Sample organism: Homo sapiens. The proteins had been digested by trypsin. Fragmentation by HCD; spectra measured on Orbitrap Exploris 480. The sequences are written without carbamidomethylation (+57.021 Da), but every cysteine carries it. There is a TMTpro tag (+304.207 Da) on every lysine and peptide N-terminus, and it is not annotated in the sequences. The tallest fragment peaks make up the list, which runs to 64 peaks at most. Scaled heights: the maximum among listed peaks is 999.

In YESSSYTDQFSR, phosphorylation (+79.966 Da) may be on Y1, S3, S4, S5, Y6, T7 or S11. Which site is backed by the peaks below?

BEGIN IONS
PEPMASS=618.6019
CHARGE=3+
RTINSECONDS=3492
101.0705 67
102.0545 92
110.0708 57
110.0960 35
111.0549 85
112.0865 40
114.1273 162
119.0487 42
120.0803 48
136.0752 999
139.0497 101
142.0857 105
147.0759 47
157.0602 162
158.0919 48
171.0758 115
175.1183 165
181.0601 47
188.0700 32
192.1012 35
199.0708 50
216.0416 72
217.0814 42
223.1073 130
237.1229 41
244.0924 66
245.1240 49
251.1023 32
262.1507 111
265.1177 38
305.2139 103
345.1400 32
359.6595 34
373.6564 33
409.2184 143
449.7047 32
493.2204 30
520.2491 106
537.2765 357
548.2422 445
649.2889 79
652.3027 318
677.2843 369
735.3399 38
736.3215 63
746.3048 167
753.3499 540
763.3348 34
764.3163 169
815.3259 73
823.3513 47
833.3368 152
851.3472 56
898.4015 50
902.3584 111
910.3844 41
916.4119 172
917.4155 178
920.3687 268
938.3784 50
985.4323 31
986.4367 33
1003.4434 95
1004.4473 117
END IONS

Evidence: b1 at 548.2422 and b2 at 677.2843. Fits Y1. Does not fit S3. The evidence from b1 at 548.2422, b2 at 677.2843 and b3 at 764.3163 fits Y1 and not S4. ion(s): b1 at 548.2422, b2 at 677.2843 and b3 at 764.3163 | fits: Y1 | does not fit: S5. Y1 bears the modification, and the peptide is Y[+79.9663]ESSSYTDQFSR.

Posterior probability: 99%
Ion assignments: imm Q at 101.0705, imm E at 102.0545, imm R-NH3 at 112.0865, imm F at 120.0803, imm Y at 136.0752, y1-NH3 at 158.0919, y1 at 175.1183, internal-ES-H2O at 199.0708, imm Y(ph) at 216.0416, internal-ES at 217.0814, internal-SY-CO at 223.1073, internal-YT-CO at 237.1229, internal-DQ at 244.0924, y2-NH3 at 245.1240, internal-SY at 251.1023, y2 at 262.1507, internal-YT at 265.1177, cleaved tag at 305.2139, internal-TDQ at 345.1400, y3 at 409.2184, y7-H2O 2+ at 449.7047, y8-H2O 2+ at 493.2204, a1 at 520.2491, y4 at 537.2765, b1 at 548.2422, a2 at 649.2889, y5 at 652.3027, b2 at 677.2843, y6-H2O at 735.3399, a3 at 736.3215, b3-H2O at 746.3048, y6 at 753.3499, b3 at 764.3163, a4 at 823.3513, b4-H2O at 833.3368, b4 at 851.3472, y7-H2O at 898.4015, a5 at 910.3844, y7 at 916.4119, y7 M+1 at 917.4155, b5-H2O at 920.3687, b5 at 938.3784, y8-H2O at 985.4323, y8-H2O M+1 at 986.4367, y8 at 1003.4434, y8 M+1 at 1004.4473